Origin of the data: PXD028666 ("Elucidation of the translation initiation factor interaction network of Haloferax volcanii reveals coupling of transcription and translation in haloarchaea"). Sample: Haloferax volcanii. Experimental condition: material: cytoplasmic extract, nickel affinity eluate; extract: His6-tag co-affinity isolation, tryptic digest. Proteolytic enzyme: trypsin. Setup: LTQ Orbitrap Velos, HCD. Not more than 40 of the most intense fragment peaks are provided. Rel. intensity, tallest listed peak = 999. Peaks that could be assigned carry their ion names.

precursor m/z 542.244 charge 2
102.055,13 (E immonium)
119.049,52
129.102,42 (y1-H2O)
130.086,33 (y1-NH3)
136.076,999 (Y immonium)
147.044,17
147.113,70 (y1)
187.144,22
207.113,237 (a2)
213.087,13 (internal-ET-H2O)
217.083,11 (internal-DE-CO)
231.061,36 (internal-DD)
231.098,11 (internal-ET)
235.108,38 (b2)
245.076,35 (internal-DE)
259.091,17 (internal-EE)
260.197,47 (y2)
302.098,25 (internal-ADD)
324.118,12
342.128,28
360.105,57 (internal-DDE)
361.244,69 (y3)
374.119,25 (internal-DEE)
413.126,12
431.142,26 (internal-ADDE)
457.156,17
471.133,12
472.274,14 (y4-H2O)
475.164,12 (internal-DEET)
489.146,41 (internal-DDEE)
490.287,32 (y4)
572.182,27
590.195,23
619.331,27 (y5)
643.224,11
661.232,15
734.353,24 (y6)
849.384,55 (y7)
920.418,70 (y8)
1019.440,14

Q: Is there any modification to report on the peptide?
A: No modifications to list.

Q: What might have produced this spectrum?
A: YADDEETLK - 0.99

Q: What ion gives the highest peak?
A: m/z 136.076 is due to Y immonium, that is, the immonium ion of tyrosine.

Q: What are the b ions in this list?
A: b2.